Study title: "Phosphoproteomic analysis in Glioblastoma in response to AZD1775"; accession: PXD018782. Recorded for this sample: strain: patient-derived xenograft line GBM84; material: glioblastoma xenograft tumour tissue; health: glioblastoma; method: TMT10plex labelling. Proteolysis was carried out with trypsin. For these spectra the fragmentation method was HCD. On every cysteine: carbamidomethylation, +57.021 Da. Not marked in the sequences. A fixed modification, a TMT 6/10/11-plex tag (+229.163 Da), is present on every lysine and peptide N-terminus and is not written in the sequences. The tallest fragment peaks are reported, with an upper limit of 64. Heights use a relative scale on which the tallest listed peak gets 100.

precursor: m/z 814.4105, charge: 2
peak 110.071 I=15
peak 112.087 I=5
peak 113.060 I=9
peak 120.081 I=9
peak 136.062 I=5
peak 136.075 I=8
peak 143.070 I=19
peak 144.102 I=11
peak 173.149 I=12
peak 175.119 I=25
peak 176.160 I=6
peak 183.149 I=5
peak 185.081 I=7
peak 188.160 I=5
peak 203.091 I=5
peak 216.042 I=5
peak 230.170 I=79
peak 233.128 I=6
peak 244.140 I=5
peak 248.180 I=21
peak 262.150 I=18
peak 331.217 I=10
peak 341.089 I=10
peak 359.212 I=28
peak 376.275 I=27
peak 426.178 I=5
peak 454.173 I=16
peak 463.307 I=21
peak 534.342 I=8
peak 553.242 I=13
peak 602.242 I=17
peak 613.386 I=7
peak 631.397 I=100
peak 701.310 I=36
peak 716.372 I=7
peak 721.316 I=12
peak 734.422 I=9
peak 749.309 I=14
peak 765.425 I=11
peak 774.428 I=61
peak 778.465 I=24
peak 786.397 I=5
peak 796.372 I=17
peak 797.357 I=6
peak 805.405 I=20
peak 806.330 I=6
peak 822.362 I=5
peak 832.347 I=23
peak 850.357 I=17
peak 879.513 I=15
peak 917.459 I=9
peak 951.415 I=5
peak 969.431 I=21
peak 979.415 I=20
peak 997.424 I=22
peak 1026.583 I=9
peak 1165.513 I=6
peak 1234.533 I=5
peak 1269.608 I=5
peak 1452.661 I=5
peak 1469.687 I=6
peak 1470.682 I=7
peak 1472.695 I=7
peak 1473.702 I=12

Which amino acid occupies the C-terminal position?
The residue is lysine (K).

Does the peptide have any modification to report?
Yes, record phosphorylation on Y2.

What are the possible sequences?
EY[+79.9663]FTFPASK
Posterior probability: 99%

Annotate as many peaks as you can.
y1 (376.275), y2 (463.307), y3 (534.342), y4 (631.397), y5 (778.465), y6 (879.513), y7 (1026.583), y8 (1269.608), b1 (359.212), b2 (602.242), b3 (749.309), b4 (850.357), b5 (997.424), b7 (1165.513), y4-H2O (613.386), b4-H2O (832.347), b5-H2O (979.415), b8-H2O (1234.533), a1 (331.217), a3 (721.316), a4 (822.362), a5 (969.431), parent-H3PO4++ (765.425), parent-H2O++ (805.405), Imm-F (120.081), Imm-Y (136.075), Imm-Y(ph) (216.042), tag ion (230.170)

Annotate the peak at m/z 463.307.
The annotation at m/z 463.307 is y2, which stands for the last 2 residues (SK), charge 1+.

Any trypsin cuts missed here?
No site was missed.

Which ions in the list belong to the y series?
y1, y2, y3, y4, y5, y6, y7 and y8.

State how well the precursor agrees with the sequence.
Calculated m/z 814.4123 implies an error of -2.2 ppm.